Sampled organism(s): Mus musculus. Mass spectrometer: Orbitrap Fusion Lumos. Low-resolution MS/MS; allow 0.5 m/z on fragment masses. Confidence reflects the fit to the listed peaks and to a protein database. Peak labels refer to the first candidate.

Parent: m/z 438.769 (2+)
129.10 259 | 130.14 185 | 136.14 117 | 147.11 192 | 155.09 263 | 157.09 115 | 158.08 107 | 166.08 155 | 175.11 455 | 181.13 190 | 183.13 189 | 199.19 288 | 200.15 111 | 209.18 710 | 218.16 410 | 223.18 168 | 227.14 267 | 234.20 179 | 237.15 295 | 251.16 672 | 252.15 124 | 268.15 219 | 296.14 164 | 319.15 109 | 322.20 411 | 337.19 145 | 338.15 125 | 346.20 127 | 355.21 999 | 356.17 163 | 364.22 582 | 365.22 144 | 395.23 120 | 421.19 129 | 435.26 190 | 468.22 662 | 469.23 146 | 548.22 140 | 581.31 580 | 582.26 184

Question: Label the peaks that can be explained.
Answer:
y1 147.11
y2 218.16
y3 355.21
y4 468.22
y5 581.31
b2 183.13
b3 296.14
y1-H2O 129.10
y3-H2O 337.19
b2-NH3 166.08
a2 155.09
a3 268.15
y3+i 356.17
y4+i 469.23
y5+i 582.26

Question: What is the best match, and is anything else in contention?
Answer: (-17.03)-QAILLHAK
Posterior probability: 0.99

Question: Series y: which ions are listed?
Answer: y1, y2, y3, y4 and y5.

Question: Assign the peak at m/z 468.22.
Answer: The signal at m/z 468.22 corresponds to y4, namely the last 4 residues (LHAK), charge 1+.

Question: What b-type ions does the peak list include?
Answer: b2 and b3.

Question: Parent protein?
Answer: Dephospho-CoA kinase domain-containing protein (Dcakd, Q8BHC4), residues 188 to 195.